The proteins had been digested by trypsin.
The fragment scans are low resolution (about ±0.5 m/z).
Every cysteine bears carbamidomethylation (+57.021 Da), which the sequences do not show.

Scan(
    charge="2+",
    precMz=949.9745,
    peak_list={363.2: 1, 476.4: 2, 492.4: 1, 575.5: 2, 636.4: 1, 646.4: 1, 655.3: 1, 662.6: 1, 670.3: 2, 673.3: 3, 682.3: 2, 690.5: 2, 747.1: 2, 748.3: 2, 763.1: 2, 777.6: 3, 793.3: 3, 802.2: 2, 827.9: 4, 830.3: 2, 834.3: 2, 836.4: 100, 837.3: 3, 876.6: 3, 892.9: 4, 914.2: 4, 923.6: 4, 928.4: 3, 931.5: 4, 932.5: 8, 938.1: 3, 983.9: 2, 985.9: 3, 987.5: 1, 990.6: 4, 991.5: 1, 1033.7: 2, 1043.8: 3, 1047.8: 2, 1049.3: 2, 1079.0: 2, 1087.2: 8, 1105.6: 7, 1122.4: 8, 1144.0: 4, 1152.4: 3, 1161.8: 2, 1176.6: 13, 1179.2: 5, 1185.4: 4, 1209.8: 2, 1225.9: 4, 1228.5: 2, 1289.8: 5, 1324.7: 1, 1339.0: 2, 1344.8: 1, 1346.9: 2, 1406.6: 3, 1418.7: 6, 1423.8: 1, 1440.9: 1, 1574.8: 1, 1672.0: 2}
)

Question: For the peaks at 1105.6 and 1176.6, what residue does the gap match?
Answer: Delta = 71.0; match: alanine (A) (residue mass 71.0).

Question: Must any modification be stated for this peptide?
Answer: No modifications to list.

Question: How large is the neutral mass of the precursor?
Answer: 1897.934 Da [(m/z − 1.00728) × 2].

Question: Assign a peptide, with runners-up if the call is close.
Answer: NLPGVEIADNWDVLGMR
Assignment confidence: very high, 99%

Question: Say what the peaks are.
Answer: 476.4 y4, 690.5 y6, 876.6 y7, 990.6 y8, 1105.6 y9, 1176.6 y10, 1289.8 y11, 1418.7 y12, 836.4 y15++, 1209.8 b11, 673.3 y6-NH3, 777.6 b8-NH3, 991.5 y8 iso1